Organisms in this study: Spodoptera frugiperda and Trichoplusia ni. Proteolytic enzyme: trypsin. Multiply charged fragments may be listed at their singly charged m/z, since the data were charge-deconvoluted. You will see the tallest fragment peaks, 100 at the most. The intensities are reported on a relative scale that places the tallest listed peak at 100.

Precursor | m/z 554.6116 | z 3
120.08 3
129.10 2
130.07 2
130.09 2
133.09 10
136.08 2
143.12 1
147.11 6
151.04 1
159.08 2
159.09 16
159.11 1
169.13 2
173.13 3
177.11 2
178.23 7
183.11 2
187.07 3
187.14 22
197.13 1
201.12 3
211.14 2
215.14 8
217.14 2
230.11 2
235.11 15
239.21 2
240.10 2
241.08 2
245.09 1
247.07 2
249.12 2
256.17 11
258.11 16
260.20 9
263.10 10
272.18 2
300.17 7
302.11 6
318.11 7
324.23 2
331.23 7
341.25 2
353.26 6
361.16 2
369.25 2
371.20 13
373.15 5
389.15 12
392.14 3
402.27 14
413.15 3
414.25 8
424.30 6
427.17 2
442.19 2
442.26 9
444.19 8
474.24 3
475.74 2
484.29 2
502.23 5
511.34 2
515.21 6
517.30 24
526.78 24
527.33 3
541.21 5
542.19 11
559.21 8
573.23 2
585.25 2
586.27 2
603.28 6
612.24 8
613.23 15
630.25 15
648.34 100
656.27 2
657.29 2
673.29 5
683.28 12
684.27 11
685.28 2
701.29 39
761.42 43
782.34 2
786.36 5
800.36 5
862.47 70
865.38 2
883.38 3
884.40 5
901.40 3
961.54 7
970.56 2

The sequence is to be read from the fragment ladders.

The precursor, m/z 554.6116 with charge state 3+, has neutral mass 1660.813 Da.

y series, C-terminal end first, starting from the mass of water plus a proton (19.018):
y1 147.11: +128.09 = K
y2 260.20: +113.09 = L/I
y3 331.23: +71.03 = A
y4 402.27: +71.04 = A
y5 517.30: +115.03 = D
y6 648.34: +131.04 = M
y7 761.42: +113.08 = L/I
y8 862.47: +101.05 = T
y9 961.54: +99.07 = V
What remains between the final y ion and the whole peptide (MH+)? 700.28 = a gap, left open

Reading the b ions from the N-terminus, with a proton (1.007) as the start:
b2 258.11: +257.10 = a gap (could be A + W, or C(+57.02) + P, or E + Q, in either order)
b3 444.19: +186.08 = W
b4 559.21: +115.02 = D
b5 630.25: +71.04 = A
b6 701.29: +71.04 = A
b7 800.36: +99.07 = V
b8 901.40: +101.04 = T

What the steps support is {257.10}WDAAVTLMDAALK; they leave the rest open. I and L are not distinguished.

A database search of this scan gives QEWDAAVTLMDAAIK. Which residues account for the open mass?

The gap of 257.10 is QE, calculated 257.101.
Calculated mass 1660.813 Da; observed 1660.813 Da.

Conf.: very high, 99%
Interpreted peaks:
ion	m/z
y6	648.34
y8	862.47
y7	761.42
b6	701.29
y5	517.30
int TL-CO	187.14
Imm-W	159.09
b2	258.11
b5	630.25
b5-NH3	613.23
y4	402.27
b6-H2O	683.28
int MDAA	389.15
b4-NH3	542.19
int AAI	256.17
b6-NH3	684.27
y2	260.20
b5-H2O	612.24
int TL	215.14
b4	559.21
b3	444.19
y9	961.54
y3	331.23
int MDA	318.11
y1	147.11
int WD	302.11
b4-H2O	541.21
b7	800.36
int WDA	373.15
a6	673.29
int DA	187.07
int VT	201.12
int VT-CO	173.13
b8	901.40
a2	230.11
int VT-H2O	183.11
b3-NH3	427.17
y1-H2O	129.10
b7-H2O	782.34
y1-NH3	130.09
int DA-CO	159.08
b2-H2O	240.10
int MD	247.07
b2-NH3	241.08
int TL-H2O	197.13